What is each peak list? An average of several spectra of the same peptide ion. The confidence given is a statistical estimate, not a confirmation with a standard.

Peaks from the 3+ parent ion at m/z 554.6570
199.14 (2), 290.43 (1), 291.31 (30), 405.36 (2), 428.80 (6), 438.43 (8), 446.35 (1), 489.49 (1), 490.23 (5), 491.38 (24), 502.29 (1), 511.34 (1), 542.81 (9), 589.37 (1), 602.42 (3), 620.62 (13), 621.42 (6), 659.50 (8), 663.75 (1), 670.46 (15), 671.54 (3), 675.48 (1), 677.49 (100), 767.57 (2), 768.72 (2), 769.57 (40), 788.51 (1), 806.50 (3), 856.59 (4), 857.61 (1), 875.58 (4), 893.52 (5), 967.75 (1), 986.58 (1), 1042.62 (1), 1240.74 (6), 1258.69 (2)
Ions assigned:
677.49  y5
769.57  b6
291.31  y1
491.38  y3
670.46  b5
620.62  y4 or b11-18^2
659.50  y5-18
438.43  y7-18^2
428.80  b7^2
1240.74  b11-18
893.52  y7
856.59  b7
875.58  y7-18
671.54  b5+i
602.42  y4-18
806.50  y6
1258.69  b11
1042.62  b9
857.61  b7+i
Best match: (itraq4)-GLELLVSEGESIK(itraq4) (99%)
Mods: an iTRAQ 4-plex tag on the N-terminus and an iTRAQ 4-plex tag on K13
Calculated mass: 1660.9491 Da
Intensity explained: 87%
Cleavages seen: 8 of 12

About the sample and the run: In terms of species, the sample is from Arabidopsis thaliana. Fragmentation mode: CID. Low-resolution MS/MS; allow 0.5 m/z on fragment masses.